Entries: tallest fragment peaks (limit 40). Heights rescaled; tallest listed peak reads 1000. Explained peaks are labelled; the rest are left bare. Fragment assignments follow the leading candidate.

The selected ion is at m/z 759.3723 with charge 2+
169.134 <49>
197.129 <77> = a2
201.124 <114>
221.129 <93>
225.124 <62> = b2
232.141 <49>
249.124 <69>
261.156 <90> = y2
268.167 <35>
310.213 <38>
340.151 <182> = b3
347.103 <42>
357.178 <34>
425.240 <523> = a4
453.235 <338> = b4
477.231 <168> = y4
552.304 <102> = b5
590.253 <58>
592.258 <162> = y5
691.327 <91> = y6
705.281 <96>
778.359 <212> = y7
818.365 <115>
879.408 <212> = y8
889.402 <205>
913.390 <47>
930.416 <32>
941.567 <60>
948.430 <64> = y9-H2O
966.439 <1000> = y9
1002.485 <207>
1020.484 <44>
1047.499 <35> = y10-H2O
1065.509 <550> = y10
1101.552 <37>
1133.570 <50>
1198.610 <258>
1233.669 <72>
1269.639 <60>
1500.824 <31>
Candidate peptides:
1. [Gln->pyro-Glu]-QIDIVSTSVDSENK: secure, 99%
Theoretical neutral mass: 1516.7257 Da
Matched intensity: 67%
Protein match: Protein-export membrane protein SecF (secF, A0A0B7GZZ2)
Residues: 73-86
Observed mass: 1516.730 Da

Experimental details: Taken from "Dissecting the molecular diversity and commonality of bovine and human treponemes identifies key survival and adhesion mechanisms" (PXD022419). Protease: trypsin. Acquisition was done on Q Exactive.